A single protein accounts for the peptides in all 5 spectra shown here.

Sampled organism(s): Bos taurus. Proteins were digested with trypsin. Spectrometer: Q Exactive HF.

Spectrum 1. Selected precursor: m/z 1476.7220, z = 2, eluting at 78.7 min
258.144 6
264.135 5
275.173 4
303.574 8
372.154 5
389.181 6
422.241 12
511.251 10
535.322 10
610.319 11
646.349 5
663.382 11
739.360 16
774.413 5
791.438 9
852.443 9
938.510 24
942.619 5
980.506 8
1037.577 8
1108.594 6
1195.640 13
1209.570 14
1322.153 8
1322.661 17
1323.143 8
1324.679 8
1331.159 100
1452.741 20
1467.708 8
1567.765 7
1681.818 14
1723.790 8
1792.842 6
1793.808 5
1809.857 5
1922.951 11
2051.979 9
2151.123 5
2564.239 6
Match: QYPPSTQVELQNDGAESAVFQQLFQK, high
Marked peaks:
y2+ 275.173
y3+ 422.241
y4+ 535.322
y5+ 663.382
y6+ 791.438
y7+ 938.510
y8+ 1037.577
y9+ 1108.594
y10+ 1195.640
y11+ 1324.679
y13+ 1452.741
y14+ 1567.765
y15+ 1681.818
y16+ 1809.857
y17+ 1922.951
y18+ 2051.979
y23+ 2564.239
y24++ 1331.159
b3+ 389.181
y2-NH3+ 258.144
y5-NH3+ 646.349
y6-NH3+ 774.413
y16-NH3+ 1792.842
y24-H2O++ 1322.153
y24-NH3++ 1322.661
b3-NH3+ 372.154
a2+ 264.135
parent-H2O++ 1467.708
int. PPSTQ 511.251
int. PPSTQV 610.319

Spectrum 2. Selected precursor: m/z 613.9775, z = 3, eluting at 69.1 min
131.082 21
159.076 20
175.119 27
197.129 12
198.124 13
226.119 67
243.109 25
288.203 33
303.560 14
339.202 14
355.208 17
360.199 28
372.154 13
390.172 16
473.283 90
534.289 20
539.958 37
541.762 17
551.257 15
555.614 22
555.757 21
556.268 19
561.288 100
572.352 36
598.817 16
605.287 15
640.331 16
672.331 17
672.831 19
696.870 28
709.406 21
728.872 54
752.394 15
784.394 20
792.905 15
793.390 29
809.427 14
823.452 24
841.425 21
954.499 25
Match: ASPQLM[+15.9949]EIMNHVLGQR, high
Marked peaks:
y1+ 175.119
y3+ 360.199
y4+ 473.283
y5+ 572.352
y6+ 709.406
y6++ 355.208
y7+ 823.452
y8+ 954.499
y9++ 534.289
y10++ 598.817
y11++ 672.331
y12++ 728.872
y13++ 792.905
y14++ 841.425
y14+++ 561.288
b2+ 159.076
y11-CH4SO++ 640.331
y12-CH4SO++ 696.870
y13-NH3++ 784.394
y14-CH4SO++ 809.427
a2+ 131.082
int. PQ-CO 198.124
int. PQ 226.119
int. PQL 339.202
int. LM[+15.9949]E 390.172
y11++ isotope 672.831

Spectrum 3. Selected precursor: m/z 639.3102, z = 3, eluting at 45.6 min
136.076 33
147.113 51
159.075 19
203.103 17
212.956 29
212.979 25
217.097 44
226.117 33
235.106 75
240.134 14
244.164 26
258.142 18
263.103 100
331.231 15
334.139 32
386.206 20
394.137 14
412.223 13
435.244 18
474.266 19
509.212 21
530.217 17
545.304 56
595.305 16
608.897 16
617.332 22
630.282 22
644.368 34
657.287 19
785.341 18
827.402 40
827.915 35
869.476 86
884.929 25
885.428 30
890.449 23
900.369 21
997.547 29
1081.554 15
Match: FDAMSMHVQPQVAAQQK, high
Marked peaks:
y1+ 147.113
y4+ 474.266
y5+ 545.304
y6+ 644.368
y8+ 869.476
y8++ 435.244
y9+ 997.547
y11++ 617.332
y15++ 827.402
y16++ 884.929
b2+ 263.103
b3+ 334.139
y2-NH3+ 258.142
y3-NH3+ 386.206
a2+ 235.106
int. QP 226.117
y16++ isotope 885.428

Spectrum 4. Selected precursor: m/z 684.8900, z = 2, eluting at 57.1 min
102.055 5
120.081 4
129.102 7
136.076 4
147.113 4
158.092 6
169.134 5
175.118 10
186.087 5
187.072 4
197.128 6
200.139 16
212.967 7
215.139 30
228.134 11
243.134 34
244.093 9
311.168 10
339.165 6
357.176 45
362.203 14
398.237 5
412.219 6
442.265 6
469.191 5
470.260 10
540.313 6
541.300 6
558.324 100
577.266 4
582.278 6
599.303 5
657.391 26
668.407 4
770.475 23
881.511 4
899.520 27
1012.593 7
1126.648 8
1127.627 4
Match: IENLELVPVNTK, high
Marked peaks:
y1+ 147.113
y3+ 362.203
y5+ 558.324
y6+ 657.391
y7+ 770.475
y8+ 899.520
y10+ 1126.648
b2+ 243.134
b3+ 357.176
b4+ 470.260
b5+ 599.303
y1-H2O+ 129.102
y5-H2O+ 540.313
y5-NH3+ 541.300
y8-H2O+ 881.511
b3-H2O+ 339.165
b5-NH3+ 582.278
a2+ 215.139
a4+ 442.265
int. VP-CO 169.134
int. VP 197.128
int. NL-CO 200.139
int. NL 228.134
int. EN 244.093
int. PVNT 412.219
Imm-E 102.055

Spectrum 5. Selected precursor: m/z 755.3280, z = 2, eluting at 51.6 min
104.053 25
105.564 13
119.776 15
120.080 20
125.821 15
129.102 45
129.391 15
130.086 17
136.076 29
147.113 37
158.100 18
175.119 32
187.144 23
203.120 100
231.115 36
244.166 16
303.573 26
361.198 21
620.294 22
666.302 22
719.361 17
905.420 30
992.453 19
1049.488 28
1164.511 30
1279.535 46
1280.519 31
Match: MVDDGSGEVQMWR, high
Marked peaks:
y1+ 175.119
y2+ 361.198
y4+ 620.294
y5+ 719.361
y7+ 905.420
y8+ 992.453
y9+ 1049.488
y10+ 1164.511
y11+ 1279.535
b2+ 231.115
a2+ 203.120
Imm-M 104.053

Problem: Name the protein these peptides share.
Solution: Villin-1 (VIL1, Q3SZP7).

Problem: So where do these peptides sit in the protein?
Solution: ASPQLMEIMNHVLGQR (218-233), QYPPSTQVELQNDGAESAVFQQLFQK (323-348), FDAMSMHVQPQVAAQQK (375-391), MVDDGSGEVQMWR (392-404), IENLELVPVNTK (405-416).

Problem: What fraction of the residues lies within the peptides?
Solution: Coverage: 84 of 827 residues, 10%.